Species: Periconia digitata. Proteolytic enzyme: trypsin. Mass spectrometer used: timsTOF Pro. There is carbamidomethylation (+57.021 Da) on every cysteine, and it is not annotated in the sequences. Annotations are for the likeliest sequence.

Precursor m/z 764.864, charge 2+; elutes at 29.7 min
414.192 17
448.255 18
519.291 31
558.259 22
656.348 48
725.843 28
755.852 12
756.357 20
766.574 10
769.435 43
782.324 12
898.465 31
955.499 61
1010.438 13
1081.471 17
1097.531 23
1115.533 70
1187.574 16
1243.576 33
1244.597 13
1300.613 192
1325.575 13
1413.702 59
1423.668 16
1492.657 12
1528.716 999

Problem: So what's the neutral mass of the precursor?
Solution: Neutral mass = 2 × (m/z − 1.00728) = 1527.713 Da.

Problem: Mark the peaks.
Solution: 448.255: y4, 519.291: y5 +A, 656.348: y6 +H, 769.435: y7 +I, 898.465: y8 +E, 955.499: y9 +G, 1115.533: y10 +C, 558.259: y10^2, 1243.576: y12 +GA, 1300.613: y13 +G, 1413.702: y14 +L, 414.192: b5, 1010.438: b10, 1081.471: b11 +A, 1325.575: b13 +ML, 1097.531: y10-H2O, 755.852: precursor-H2O^2, 756.357: precursor-NH3^2, 1528.716: precursor

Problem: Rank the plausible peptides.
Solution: DLGGACGEIHAMLGK
Match probability: 99%

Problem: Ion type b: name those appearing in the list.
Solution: b5, b10, b11 and b13.

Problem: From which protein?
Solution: Chitin synthase (PDIGIT_LOCUS3280, A0A9W4U8R6), residues 401 to 415.

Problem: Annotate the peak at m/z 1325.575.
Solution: m/z 1325.575 is b13: the first 13 residues (DLGGACGEIHAML), charge 1+.